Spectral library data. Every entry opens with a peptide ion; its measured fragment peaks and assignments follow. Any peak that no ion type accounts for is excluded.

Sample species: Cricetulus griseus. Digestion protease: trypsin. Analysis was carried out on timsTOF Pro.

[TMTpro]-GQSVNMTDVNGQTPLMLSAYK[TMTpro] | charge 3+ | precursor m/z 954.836
136.076   152 <immonium Y>;
451.320   190 <y1>;
613.858   191 <y8(2+)>;
614.384   542 <y2>;
664.377   239 <y9(2+)>;
676.388   454 <b4>;
685.414   482 <y3>;
772.449   1000 <y4>;
790.432   454 <b5>;
885.531   342 <y5>;
921.488   217 <b6>;
1016.568   238 <y6>;
1022.528   160 <b7>;
1226.706   386 <y8>;
1236.615   216 <b9>;
1407.669   282 <b11>;
1619.764   599 <b13-NH3>;
1636.781   656 <b13>;
1846.943   175 <b15>
Posterior probability: 99%